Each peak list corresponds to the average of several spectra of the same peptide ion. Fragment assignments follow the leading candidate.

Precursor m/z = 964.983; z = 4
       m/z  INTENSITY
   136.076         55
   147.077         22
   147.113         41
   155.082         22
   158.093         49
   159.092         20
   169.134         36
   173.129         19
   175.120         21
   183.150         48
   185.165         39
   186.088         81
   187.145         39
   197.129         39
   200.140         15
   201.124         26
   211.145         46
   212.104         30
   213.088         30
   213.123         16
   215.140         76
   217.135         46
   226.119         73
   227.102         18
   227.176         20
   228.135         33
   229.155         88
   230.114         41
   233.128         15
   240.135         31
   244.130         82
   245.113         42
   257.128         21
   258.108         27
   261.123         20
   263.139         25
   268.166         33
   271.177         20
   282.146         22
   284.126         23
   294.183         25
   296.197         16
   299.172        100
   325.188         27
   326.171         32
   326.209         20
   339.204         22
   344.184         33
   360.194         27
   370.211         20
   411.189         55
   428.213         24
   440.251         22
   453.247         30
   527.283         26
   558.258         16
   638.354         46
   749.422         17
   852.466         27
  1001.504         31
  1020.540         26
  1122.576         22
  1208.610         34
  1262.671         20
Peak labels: {"299.172": "b3", "186.088": "b2", "158.093": "a2", "638.354": "b7-NH3", "147.113": "y1", "1001.504": "y18++", "453.247": "b5-H2O", "1020.540": "y9", "294.183": "y2", "284.126": "internal PAD", "282.146": "b3-NH3", "1262.671": "y11", "271.177": "a3", "370.211": "b4", "749.422": "y6"}
Candidates, best first:
- NALATIAQAQEESLGDN[Deamidated]KPADDLLN[Deamidated]LEGVDRDLAFK (80%)

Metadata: The sample was obtained from Escherichia coli. Fragmented by HCD.